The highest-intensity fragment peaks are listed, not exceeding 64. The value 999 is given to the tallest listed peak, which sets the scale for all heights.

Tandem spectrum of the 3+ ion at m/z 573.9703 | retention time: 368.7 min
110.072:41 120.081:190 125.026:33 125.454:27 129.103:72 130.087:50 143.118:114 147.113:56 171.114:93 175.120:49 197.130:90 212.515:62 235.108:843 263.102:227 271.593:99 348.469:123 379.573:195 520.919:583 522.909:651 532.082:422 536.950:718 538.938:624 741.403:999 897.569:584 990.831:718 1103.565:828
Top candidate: DFIGLATNFLNHMVK
Match probability: 90%
Mods: none; Chemical formula: C79H122N20O21S; Theoretical neutral mass: 1718.8814 Da; Error: +4.4 ppm; Cleavages seen: 4 of 14; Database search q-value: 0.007; Protein: Rhoptry neck protein RON3 (BN1205_064400, V4YW47); Residues: 484-498; Protein's organism: Toxoplasma gondii; Observed mass: 1718.889 Da
Matched peaks: {"y1": 147.113, "y6": 741.403, "y9": 1103.565, "b2": 263.102, "y1-H2O": 129.103, "y1-NH3": 130.087, "a2": 235.108, "immonium H": 110.072, "immonium F": 120.081}

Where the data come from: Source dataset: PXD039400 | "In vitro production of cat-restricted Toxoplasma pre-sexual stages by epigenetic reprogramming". Species in the dataset: Homo sapiens and Toxoplasma gondii RH. Sample details: strain: RH AP2XII-1 mAID / AP2XI-2 mAID; material: infected human foreskin fibroblast cells; genotype: AP2XII-1 and AP2XI-2 conditional double knockdown (auxin-inducible degron); treatment: indole-3-acetic acid (AP2 depletion); time: 48 h; medium: DMEM with 10% fetal bovine serum. The digesting enzyme was trypsin. Run on Q Exactive HF.